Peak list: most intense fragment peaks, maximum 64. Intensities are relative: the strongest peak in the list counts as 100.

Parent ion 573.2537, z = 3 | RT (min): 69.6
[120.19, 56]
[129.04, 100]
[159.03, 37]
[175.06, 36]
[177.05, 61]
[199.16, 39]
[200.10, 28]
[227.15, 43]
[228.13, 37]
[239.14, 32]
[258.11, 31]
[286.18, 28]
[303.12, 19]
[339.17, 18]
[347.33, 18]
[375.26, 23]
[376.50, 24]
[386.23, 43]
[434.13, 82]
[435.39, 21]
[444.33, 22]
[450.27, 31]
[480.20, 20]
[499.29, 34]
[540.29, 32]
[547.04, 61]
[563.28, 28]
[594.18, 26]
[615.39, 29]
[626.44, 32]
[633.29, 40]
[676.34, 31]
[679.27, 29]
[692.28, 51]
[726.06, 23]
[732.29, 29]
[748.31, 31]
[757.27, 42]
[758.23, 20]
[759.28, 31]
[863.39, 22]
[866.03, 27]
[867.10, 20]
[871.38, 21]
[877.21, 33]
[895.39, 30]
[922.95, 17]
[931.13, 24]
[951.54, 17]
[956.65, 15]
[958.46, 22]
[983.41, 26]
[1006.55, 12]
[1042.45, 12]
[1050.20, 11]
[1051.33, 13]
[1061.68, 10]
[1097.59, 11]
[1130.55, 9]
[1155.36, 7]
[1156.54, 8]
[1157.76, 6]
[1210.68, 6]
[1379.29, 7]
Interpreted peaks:
175.06: y1
303.12: y2
434.13: y3
676.34: y5
339.17: y5^2+
626.44: y10^2+
757.27: y12^2+
748.31: b7
895.39: b8
1042.45: b9
286.18: y2-17
177.05: a2
120.19: immonium F
Peptide call: GFFDHGSFM(ox)EIMQR
Confidence: fair, 75%
Other possibilities: GFFDHGSFMEIM(ox)QR [speculative, 25%]

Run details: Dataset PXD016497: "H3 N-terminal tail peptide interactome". Sample organism: Xenopus laevis. Sample details: material: egg extract; extract: biotinylated H3.3 N-terminal tail peptide pull-down, streptavidin beads. For digestion, trypsin was used. Instrument: Orbitrap Fusion; fragmentation: HCD. Fragment tolerance: 0.5 m/z.